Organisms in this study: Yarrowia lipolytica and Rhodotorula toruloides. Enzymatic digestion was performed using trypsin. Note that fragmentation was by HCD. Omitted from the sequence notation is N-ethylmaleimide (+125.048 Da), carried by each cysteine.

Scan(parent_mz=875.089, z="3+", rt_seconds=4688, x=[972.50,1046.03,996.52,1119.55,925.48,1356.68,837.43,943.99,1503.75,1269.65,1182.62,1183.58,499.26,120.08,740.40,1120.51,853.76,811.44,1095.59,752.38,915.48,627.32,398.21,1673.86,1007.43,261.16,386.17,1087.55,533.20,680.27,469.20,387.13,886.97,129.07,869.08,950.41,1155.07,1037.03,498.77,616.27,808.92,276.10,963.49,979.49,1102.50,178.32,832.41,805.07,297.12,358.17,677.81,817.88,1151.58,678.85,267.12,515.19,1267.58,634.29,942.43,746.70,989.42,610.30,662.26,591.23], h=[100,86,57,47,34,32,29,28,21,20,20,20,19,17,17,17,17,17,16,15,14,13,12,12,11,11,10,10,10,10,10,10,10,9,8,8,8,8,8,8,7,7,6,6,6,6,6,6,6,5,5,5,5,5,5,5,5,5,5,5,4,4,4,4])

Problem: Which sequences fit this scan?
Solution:
- GAEGAM[+15.9949]FGGGVGLFSSSVANALQTHNK, 99%

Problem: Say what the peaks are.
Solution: 120.08 (imm F), 129.07 (b2), 261.16 (y2), 276.10 (int(GAM[+15.9949])), 297.12 (b4-18), 358.17 (a5), 386.17 (b5), 398.21 (y3), 469.20 (b6-64), 498.77 (y9^2), 499.26 (y4), 515.19 (b6-18), 533.20 (b6), 616.27 (b7-64), 627.32 (y5), 662.26 (b7-18), 678.85 (y13^2), 680.27 (b7), 740.40 (y6), 752.38 (y14^2), 808.92 (y15^2), 811.44 (y7), 832.41 (y25^3), 837.43 (y16^2), 853.76 (parent-64^3), 869.08 (parent-18^3), 886.97 (y17^2), 915.48 (y18^2), 925.48 (y8), 943.99 (y19^2), 950.41 (b11), 963.49 (y20-18^2), 972.50 (y20^2), 979.49 (y9-17), 989.42 (b12-18), 996.52 (y9), 1007.43 (b12), 1037.03 (y21-18^2), 1046.03 (y21^2), 1087.55 (y22-64^2), 1095.59 (y10), 1102.50 (b13-18), 1119.55 (y22^2), 1120.51 (b13), 1151.58 (y24-64^2), 1155.07 (y23^2), 1182.62 (y11), 1183.58 (y24^2), 1267.58 (b14), 1269.65 (y12), 1356.68 (y13), 1503.75 (y14), 1673.86 (y16)